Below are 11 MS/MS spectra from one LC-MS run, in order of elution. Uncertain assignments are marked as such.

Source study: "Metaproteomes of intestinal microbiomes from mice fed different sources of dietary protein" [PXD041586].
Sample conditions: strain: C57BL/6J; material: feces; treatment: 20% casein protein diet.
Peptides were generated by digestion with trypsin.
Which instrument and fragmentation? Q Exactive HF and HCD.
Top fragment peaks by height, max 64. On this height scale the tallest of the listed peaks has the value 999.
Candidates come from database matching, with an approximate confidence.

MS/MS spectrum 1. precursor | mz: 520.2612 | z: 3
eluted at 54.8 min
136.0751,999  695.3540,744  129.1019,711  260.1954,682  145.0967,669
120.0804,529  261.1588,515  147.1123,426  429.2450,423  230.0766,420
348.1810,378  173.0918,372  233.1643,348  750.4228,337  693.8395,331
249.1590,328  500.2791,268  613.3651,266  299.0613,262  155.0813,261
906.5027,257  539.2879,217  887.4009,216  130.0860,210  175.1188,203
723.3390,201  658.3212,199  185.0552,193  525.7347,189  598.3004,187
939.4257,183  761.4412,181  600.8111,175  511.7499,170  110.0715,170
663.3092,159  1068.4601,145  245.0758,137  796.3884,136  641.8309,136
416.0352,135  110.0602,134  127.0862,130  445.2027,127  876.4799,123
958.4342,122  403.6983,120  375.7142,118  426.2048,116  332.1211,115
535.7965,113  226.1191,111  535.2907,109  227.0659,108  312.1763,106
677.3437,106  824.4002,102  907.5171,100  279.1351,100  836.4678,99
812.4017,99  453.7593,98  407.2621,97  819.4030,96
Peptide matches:
* NN(deam)LFKDEPSAQHR via the M+2 peak | low
* N(deam)NLFKDEPSAQHR via the M+2 peak | very low
* NNLFKDEPSAQHR via the M+3 peak | very low
Either deamidation, or the instrument picked a heavier isotope.
Protein match: Kallikrein 1-related peptidase b3 (Klk1b3, P00756)
Position in protein: 78-90
What each peak is under the best match: 110.0715 Imm-H | 120.0804 Imm-F | 175.1188 y1 | 230.0766 b2 | 312.1763 y2 | 348.1810 y6^2 | 403.6983 y7-H2O^2 | 598.3004 y5 | 677.3437 y6-H2O | 695.3540 y6 | 824.4002 y7 | 939.4257 y8

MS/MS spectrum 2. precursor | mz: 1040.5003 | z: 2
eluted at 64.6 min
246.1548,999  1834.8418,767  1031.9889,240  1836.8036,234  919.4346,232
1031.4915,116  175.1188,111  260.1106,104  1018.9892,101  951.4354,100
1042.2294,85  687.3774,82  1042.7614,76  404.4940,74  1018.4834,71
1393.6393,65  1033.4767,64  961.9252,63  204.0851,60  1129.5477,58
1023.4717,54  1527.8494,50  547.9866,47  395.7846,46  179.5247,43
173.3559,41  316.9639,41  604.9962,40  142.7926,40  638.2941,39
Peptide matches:
* LEAAVTQSEQQGEAALADAR plus a sodium ion in place of a proton (+21.982 Da), site not determined | low
What each peak is: 175.1188 y1 | 246.1548 y2 | 687.3774 y7 | 951.4354 b9 | 1031.4915 p-H2O^2 | 1031.9889 p-NH3^2 | 1129.5477 y11 | 1393.6393 b13 | 1834.8418 b18

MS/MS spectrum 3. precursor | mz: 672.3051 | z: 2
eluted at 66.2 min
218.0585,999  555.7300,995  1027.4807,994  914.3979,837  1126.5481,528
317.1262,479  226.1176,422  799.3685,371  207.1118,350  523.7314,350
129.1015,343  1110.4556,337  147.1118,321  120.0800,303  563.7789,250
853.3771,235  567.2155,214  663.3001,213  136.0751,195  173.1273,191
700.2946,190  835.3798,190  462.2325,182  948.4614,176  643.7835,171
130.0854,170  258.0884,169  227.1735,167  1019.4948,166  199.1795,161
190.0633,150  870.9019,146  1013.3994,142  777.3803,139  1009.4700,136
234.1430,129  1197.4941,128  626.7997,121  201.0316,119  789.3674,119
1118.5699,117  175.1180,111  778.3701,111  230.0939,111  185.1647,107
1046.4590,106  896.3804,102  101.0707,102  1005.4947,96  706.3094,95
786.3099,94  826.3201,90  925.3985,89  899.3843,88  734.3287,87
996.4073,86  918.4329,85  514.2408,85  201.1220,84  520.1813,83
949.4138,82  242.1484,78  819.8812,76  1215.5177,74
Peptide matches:
* GC(cam)VLDVC(cam)LGGGSK and a sodium ion in place of a proton (+21.982 Da), position not fixed by the fragments | fairly high
Protein match: Mucin-2 (Fcgbp, E9Q9C6)
Position in protein: 1484-1496
What each peak is: 129.1015 y1-H2O | 130.0854 y1-NH3 | 147.1118 y1 | 190.0633 a2 | 218.0585 b2 | 234.1430 y2 | 317.1262 b3 | 514.2408 y10^2 | 563.7789 y11^2 | 567.2155 b5 | 643.7835 y12^2 | 663.3001 p-H2O^2 | 777.3803 y8 | 826.3201 b7 | 896.3804 y9-H2O | 914.3979 y9 | 996.4073 b9 | 1009.4700 y10-H2O | 1027.4807 y10 | 1110.4556 b11 | 1126.5481 y11 | 1197.4941 b12

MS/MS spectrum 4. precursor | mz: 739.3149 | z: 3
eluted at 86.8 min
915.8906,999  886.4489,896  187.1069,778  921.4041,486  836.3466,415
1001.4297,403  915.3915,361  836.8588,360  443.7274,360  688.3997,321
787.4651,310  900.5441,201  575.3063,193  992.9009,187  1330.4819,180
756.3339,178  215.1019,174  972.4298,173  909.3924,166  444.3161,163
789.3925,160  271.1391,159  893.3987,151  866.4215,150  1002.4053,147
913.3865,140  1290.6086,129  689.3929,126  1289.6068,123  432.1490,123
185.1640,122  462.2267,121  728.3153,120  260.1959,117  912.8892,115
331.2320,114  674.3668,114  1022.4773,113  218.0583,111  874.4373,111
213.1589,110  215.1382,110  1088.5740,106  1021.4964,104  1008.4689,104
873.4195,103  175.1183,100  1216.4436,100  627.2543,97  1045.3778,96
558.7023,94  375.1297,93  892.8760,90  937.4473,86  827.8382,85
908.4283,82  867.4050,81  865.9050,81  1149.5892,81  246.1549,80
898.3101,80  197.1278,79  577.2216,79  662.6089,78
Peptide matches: unassigned

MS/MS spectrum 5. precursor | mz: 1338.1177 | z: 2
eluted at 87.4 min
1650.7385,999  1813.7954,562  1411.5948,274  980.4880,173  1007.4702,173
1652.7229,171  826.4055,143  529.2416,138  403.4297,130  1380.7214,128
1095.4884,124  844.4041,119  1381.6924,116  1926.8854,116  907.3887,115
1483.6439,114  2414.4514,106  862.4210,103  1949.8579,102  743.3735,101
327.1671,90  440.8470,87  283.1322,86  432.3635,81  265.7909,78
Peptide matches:
* TYGPGATTIYPAAGGSDDWAYDQGIK | low
What each peak is: 327.1671 internal PGAT | 529.2416 b6-H2O | 844.4041 b9-H2O | 862.4210 b9 | 907.3887 y17^2 | 980.4880 y8 | 1007.4702 b10-H2O | 1411.5948 y13 | 1650.7385 y16 | 1813.7954 y17 | 1926.8854 y18

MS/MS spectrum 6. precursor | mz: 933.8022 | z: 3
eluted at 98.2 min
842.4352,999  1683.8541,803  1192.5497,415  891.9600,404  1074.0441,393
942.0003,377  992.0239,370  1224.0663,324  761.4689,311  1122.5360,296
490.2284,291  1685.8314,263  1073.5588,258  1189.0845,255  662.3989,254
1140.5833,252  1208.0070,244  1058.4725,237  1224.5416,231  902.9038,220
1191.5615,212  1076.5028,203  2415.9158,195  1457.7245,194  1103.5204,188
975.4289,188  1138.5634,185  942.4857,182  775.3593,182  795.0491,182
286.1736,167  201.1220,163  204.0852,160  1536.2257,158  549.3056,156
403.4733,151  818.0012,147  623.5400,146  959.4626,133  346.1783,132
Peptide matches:
* TSSFTEYTVVPEIAAVKIDDAAPMDK via the M+1 peak | fairly high
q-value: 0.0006
Protein match: Alcohol dehydrogenase 6A (class V) (Adh6a, E9Q5Z6)
Position in protein: 144-169
Order not fixed by the main ion series: T1-E6, T8-V9, P11-V16, I18-A22, P23-K26
What each peak is: 490.2284 y4 | 842.4352 y16^2 | 891.9600 y17^2 | 975.4289 y9 | 992.0239 y19^2 | 1073.5588 y20^2 | 1103.5204 y10 | 1683.8541 y16

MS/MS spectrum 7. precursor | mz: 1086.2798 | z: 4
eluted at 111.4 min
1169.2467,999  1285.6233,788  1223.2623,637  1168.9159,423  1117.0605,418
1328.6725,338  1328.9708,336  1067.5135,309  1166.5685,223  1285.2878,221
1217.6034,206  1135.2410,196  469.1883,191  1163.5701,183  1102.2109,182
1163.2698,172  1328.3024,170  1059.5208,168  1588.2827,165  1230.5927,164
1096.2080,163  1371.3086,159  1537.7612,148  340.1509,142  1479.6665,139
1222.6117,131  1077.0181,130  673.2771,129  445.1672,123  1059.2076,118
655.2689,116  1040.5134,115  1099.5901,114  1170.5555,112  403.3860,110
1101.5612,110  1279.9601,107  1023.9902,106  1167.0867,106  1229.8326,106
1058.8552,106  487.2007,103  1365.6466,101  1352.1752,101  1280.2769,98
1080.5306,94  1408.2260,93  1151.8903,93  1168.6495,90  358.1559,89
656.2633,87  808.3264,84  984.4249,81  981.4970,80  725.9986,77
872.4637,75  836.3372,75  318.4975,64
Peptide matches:
* EVEEWYTTQTEELN(deam)KQVVSSSEQLQSC(cam)QAEIIELRR via the M+1 peak | medium
* EVEEWYTTQTEELNKQ(deam)VVSSSEQLQSC(cam)QAEIIELRR via the M+1 peak | very low
Protein match: Keratin, type I cuticular Ha3-I (Krt33a, Q8K0Y2)
Position in protein: 242-277
What each peak is under the best match: 340.1509 b3-H2O | 358.1559 b3 | 445.1672 internal EEW | 469.1883 b4-H2O | 487.2007 b4 | 655.2689 b5-H2O | 673.2771 b5 | 836.3372 b6 | 872.4637 y14^2 | 1023.9902 y17^2 | 1059.2076 y27^3 | 1067.5135 y18^2 | 1117.0605 y19^2 | 1166.5685 y20^2 | 1169.2467 y30^3 | 1285.6233 y32^3 | 1352.1752 y23^2 | 1537.7612 y26^2 | 1588.2827 y27^2

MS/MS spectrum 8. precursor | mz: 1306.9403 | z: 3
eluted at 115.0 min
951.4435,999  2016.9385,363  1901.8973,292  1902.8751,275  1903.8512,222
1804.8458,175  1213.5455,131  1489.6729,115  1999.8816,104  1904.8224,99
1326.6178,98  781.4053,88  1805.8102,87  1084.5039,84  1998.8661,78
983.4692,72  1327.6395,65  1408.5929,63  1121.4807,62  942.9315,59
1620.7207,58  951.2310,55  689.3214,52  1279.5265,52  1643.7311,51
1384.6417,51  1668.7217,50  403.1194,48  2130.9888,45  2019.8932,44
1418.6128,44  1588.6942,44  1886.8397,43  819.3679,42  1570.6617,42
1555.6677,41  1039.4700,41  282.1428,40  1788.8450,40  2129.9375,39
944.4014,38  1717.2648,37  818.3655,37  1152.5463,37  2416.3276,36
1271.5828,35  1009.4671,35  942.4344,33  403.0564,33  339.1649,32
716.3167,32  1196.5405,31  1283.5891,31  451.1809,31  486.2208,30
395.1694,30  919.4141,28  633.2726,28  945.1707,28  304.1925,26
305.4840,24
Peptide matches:
* ENLEFTMTNN(deam)GHTVSIDLPPSMYLETSDGTEFISK | low
* ENLEFTMTNNGHTVSIDLPPSMYLETSDGTEFISK via the M+1 peak | very low
* ENLEFTMTN(deam)NGHTVSIDLPPSMYLETSDGTEFISK | very low
What each peak is under the best match: 282.1428 internal PPS | 339.1649 b3-H2O | 486.2208 b4 | 716.3167 b6-H2O | 781.4053 y7 | 942.4344 y17-H2O^2 | 942.9315 y17-NH3^2 | 944.4014 b17-NH3^2 | 951.4435 y17^2 | 983.4692 y9 | 1009.4671 b18^2 | 1084.5039 y10 | 1196.5405 y11-NH3 | 1213.5455 y11 | 1326.6178 y12 | 1620.7207 y14 | 1643.7311 y30^2 | 1717.2648 y31^2 | 1804.8458 y16 | 1886.8397 b34^2 | 1901.8973 y17 | 1904.8224 b17 | 1999.8816 b18-H2O

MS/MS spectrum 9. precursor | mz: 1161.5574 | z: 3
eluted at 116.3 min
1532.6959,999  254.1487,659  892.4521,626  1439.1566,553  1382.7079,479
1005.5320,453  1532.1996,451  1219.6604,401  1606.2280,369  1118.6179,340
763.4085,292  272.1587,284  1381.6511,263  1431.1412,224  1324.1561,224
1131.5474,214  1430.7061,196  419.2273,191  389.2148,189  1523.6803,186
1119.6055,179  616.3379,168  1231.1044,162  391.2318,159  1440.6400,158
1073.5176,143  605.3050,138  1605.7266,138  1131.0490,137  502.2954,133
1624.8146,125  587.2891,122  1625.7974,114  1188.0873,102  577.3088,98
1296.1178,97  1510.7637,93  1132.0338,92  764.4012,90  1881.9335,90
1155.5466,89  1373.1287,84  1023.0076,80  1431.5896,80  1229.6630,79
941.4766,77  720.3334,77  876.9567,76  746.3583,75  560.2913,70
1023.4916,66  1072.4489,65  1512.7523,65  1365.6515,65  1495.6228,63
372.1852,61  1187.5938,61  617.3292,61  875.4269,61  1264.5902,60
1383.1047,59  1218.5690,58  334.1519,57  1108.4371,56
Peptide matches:
* GTLFWDDGESIDTYEKNQYTLIEFNLNQK via the M+1 peak | high
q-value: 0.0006
Protein match: Sucrase-isomaltase, intestinal (Sis, F8VQM5)
Position in protein: 1713-1741
Order not fixed by the main ion series: G1-L3, G8-E9, N27-K29
What each peak is: 254.1487 b3-H2O | 272.1587 b3 | 334.1519 internal FW | 372.1852 y3-NH3 | 389.2148 y3 | 391.2318 a4 | 419.2273 b4 | 502.2954 y4 | 577.3088 a5 | 587.2891 b5-H2O | 605.3050 b5 | 616.3379 y5 | 720.3334 b6 | 763.4085 y6 | 875.4269 y7-NH3 | 876.9567 y14^2 | 892.4521 y7 | 941.4766 y15^2 | 1005.5320 y8 | 1023.0076 y16^2 | 1073.5176 y17^2 | 1108.4371 b10 | 1118.6179 y9 | 1131.0490 y18^2 | 1131.5474 y18^2+i | 1155.5466 p-NH3^3 | 1187.5938 y19^2 | 1188.0873 y19^2+i | 1219.6604 y10 | 1231.1044 y20^2 | 1324.1561 y22^2 | 1373.1287 y23-NH3^2 | 1381.6511 y23^2 | 1382.7079 y11 | 1439.1566 y24^2 | 1510.7637 y12 | 1523.6803 y25-NH3^2 | 1532.1996 y25^2 | 1532.6959 y25^2+i | 1605.7266 y26^2 | 1606.2280 y26^2+i | 1624.8146 y13 | 1881.9335 y15

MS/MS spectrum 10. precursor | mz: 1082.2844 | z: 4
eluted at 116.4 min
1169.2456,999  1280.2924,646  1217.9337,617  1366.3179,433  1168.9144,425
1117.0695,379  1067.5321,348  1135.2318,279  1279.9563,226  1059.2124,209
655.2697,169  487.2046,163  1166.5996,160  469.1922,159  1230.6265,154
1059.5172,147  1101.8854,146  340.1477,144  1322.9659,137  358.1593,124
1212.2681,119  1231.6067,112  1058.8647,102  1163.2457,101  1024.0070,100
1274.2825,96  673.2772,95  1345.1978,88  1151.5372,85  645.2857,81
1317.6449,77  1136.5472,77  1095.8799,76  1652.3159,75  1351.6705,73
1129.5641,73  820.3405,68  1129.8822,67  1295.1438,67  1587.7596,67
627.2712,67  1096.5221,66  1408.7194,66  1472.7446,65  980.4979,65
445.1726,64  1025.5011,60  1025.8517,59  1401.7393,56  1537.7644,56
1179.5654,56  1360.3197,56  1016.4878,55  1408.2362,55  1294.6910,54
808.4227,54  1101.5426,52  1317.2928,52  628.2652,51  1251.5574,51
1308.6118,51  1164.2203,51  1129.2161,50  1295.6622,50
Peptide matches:
* EVEEWFTTQTEELNKQVVSSSEQLQSC(cam)QAEIIELRR via the M+2 peak | medium
* EVEEWFTTQTEELN(deam)KQVVSSSEQLQSC(cam)QAEIIELRR via the M+1 peak | very low
Either deamidation, or the instrument picked a heavier isotope.
What each peak is under the best match: 340.1477 b3-H2O | 358.1593 b3 | 469.1922 b4-H2O | 487.2046 b4 | 645.2857 a5 | 655.2697 b5-H2O | 673.2772 b5 | 808.4227 y13^2 | 820.3405 b6 | 980.4979 y16^2 | 1024.0070 y17^2 | 1058.8647 y27^3 | 1067.5321 y18^2 | 1101.5426 y28^3 | 1101.8854 y28^3+i | 1117.0695 y19^2 | 1135.2318 y29^3 | 1166.5996 y20^2 | 1168.9144 y30^3 | 1169.2456 y30^3+i | 1217.9337 y31^3 | 1230.6265 y21^2 | 1251.5574 b10 | 1279.9563 y32^3 | 1280.2924 y32^3+i | 1294.6910 y22^2 | 1322.9659 y33^3 | 1351.6705 y23^2 | 1408.2362 y24^2 | 1472.7446 y25^2

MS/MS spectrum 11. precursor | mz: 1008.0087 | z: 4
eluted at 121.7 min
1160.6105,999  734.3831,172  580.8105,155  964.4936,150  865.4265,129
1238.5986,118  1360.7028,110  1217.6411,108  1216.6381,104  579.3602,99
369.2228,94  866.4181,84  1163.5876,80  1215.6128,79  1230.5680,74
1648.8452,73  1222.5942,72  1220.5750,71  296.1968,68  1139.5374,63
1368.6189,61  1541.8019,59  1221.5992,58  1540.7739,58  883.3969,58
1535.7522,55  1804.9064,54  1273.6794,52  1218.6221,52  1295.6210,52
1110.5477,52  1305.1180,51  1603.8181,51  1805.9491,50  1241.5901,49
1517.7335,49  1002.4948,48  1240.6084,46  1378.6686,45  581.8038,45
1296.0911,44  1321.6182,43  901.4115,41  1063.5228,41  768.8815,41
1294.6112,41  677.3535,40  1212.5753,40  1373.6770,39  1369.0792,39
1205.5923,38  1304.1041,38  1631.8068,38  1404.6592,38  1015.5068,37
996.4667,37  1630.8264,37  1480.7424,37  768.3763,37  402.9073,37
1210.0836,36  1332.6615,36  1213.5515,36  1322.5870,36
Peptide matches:
* ELLASEDFHPVPSIIGVNNDEFGWSIPVVMGSAQMIK via the M+2 peak | fairly high
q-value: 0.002
Protein match: Acylcarnitine hydrolase (Ces2c, Q91WG0)
Position in protein: 327-363
Order not fixed by the main ion series: E1-P10, P12-I14, G16-V17, N18-F22, G23-W24, P27-V28, S32-K37
What each peak is: 296.1968 internal PVV | 580.8105 y11^2 | 677.3535 y6 | 734.3831 y7 | 768.3763 b14^2 | 768.8815 b14^2+i | 865.4265 y8 | 964.4936 y9 | 1139.5374 b10 | 1160.6105 y11 | 1212.5753 b22^2 | 1220.5750 b11-H2O | 1238.5986 b11 | 1273.6794 y12 | 1360.7028 y13 | 1368.6189 b25-H2O^2 | 1404.6592 b13-H2O | 1517.7335 b14-H2O | 1535.7522 b14 | 1603.8181 y15 | 1630.8264 b15-H2O | 1648.8452 b15 | 1804.9064 b17